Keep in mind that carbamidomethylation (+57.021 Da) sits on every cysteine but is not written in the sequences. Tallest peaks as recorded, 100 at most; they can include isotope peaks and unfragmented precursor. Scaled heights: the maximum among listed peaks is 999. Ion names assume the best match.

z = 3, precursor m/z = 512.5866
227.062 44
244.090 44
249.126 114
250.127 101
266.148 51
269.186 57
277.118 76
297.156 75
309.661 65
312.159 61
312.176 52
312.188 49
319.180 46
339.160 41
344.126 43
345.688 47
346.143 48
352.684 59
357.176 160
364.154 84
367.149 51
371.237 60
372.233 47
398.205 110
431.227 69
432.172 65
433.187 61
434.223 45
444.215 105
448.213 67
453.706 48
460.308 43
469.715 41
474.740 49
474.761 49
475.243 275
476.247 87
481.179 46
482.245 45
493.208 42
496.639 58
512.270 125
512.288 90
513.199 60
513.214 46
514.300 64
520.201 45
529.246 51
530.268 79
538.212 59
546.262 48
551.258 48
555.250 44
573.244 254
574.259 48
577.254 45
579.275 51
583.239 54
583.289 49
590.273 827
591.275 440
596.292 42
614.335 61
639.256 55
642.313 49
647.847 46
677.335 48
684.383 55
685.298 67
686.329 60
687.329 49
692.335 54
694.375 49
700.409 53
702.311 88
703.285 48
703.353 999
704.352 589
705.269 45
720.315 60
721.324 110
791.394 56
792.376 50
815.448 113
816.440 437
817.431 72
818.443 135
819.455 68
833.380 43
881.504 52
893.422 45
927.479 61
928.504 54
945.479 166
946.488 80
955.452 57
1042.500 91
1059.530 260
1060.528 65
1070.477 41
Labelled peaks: y2 +HR (312.176), y3 +Y (475.243), y4 +D (590.273), y5 +I (703.353), y6 +L (816.440), y7 +E (945.479), y8 +N (1059.530), y8^2+ (530.268), b2 +FE (277.118), b3 +S (364.154), b6 +INE (720.315), y4-17 (573.244), y5-17 (686.329), y7-18 (927.479), y8-17 (1042.500), b3-18 (346.143), b5-17 (574.259), b6-18 (702.311), b6-17 (703.285), a2 (249.126), internal-INE (357.176), internal-IDYH (529.246), y3 isotope (476.247), y4 isotope (591.275), y5-17 isotope (687.329), y5 isotope (704.352), y7 isotope (946.488), y8 isotope (1060.528)
Leading candidate: FESINELIDYHR
Reliability: very strong
Chemical formula: C69H102N18O22
Monoisotopic mass: 1534.7416 Da
Mass error: -2.4 ppm
Intensity explained: 57%
Backbone bonds with an ion: 9 of 11
Precursor neutral mass: 1534.738 Da
Order not fixed by the main ion series: F1-E2, H11-R12

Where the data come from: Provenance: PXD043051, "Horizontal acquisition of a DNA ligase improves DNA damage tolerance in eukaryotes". Sample origin: Adineta vaga. Sample conditions: material: whole animal soluble protein extract. Enzymatic digestion was performed using trypsin. Run on timsTOF Pro.